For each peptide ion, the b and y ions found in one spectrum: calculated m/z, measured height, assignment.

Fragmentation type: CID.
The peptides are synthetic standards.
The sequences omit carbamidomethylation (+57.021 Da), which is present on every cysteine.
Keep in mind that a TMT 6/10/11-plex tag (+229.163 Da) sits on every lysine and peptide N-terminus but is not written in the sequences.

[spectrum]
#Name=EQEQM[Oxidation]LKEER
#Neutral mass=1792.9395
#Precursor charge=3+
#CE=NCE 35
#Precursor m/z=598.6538
175.119 (0.10) (y1)
304.162 (0.65) (y2)
359.213 (0.09) (b1)
395.735 (0.02) (y4++)
433.204 (0.03) (y3)
452.277 (0.06) (y5++)
487.271 (0.12) (b2)
525.794 (0.03) (y6++)
589.824 (0.44) (y7++)
616.314 (0.32) (b3)
654.345 (0.02) (y8++)
681.379 (0.19) (b7++)
718.374 (0.11) (y9++)
744.373 (0.08) (b4)
745.900 (1.00) (b8++)
790.462 (0.02) (y4)
810.421 (0.54) (b9++)
891.408 (0.02) (b5)
903.546 (0.01) (y5)
1004.492 (0.01) (b6)

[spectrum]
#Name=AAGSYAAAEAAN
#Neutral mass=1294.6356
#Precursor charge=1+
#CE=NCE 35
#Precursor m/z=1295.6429
372.244 (0.02) (b2)
429.266 (0.03) (b3)
516.298 (0.07) (b4)
679.361 (0.26) (b5)
750.398 (0.46) (b6)
821.435 (0.55) (b7)
892.473 (0.52) (b8)
995.443 (0.01) (y11)
1021.515 (0.99) (b9)
1092.552 (1.00) (b10)
1163.589 (0.95) (b11)

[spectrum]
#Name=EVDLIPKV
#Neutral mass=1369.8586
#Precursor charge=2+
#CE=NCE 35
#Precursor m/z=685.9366
359.213 (0.14) (b1)
458.281 (0.08) (b2)
475.344 (0.04) (y2)
572.397 (0.94) (y3)
573.308 (1.00) (b3)
627.397 (0.17) (b7++)
798.565 (0.35) (y5)
799.476 (0.67) (b5)
896.529 (0.02) (b6)
913.592 (0.10) (y6)
1012.660 (0.09) (y7)

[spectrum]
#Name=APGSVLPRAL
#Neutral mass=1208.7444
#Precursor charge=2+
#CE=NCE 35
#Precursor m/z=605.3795
301.207 (0.40) (b1)
455.282 (0.03) (b3)
456.293 (0.10) (y4)
504.314 (0.37) (b8++)
539.832 (0.06) (b9++)
542.314 (0.03) (b4)
569.377 (0.04) (y5)
641.382 (0.13) (b5)
668.445 (0.02) (y6)
754.466 (0.35) (b6)
755.477 (0.12) (y7)
812.499 (0.03) (y8)
909.552 (1.00) (y9)

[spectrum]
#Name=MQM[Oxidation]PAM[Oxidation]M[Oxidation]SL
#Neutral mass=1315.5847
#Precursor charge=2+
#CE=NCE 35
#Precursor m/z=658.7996
361.211 (0.02) (b1)
366.169 (0.08) (y3)
489.269 (0.07) (b2)
513.205 (0.13) (y4)
584.242 (0.33) (y5)
636.305 (1.00) (b3)
681.295 (0.82) (y6)
804.395 (0.21) (b5)
828.330 (0.05) (y7)
951.430 (0.24) (b6)
956.389 (0.02) (y8)
1098.465 (0.03) (b7)